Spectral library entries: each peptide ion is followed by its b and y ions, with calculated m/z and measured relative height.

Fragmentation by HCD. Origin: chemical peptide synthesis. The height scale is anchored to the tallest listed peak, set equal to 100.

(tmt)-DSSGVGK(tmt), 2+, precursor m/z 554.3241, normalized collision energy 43
moz 345.20 height 79 annotation b1
moz 376.28 height 48 annotation y1
moz 432.23 height 29 annotation b2
moz 433.30 height 100 annotation y2
moz 519.26 height 35 annotation b3
moz 532.37 height 28 annotation y3
moz 576.28 height 63 annotation b4
moz 589.39 height 44 annotation y4
moz 675.35 height 59 annotation b5
moz 676.42 height 29 annotation y5
moz 732.37 height 29 annotation b6
moz 763.45 height 80 annotation y6

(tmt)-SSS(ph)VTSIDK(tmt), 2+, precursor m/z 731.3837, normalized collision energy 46
moz 317.20 height 86 annotation b1
moz 376.28 height 100 annotation y1
moz 404.23 height 38 annotation b2
moz 604.39 height 7 annotation y3
moz 792.47 height 5 annotation y5

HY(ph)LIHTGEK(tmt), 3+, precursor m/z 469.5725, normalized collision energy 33
moz 332.20 height 6 annotation y4^2+
moz 372.67 height 48 annotation b5^2+
moz 376.28 height 57 annotation y1
moz 381.10 height 29 annotation b2
moz 400.73 height 28 annotation y5^2+
moz 423.19 height 23 annotation b6^2+
moz 451.70 height 9 annotation b7^2+
moz 494.18 height 44 annotation b3
moz 505.32 height 40 annotation y2
moz 562.34 height 94 annotation y3
moz 607.26 height 72 annotation b4
moz 635.33 height 36 annotation y8^2+
moz 663.39 height 100 annotation y4
moz 744.32 height 17 annotation b5
moz 800.45 height 5 annotation y5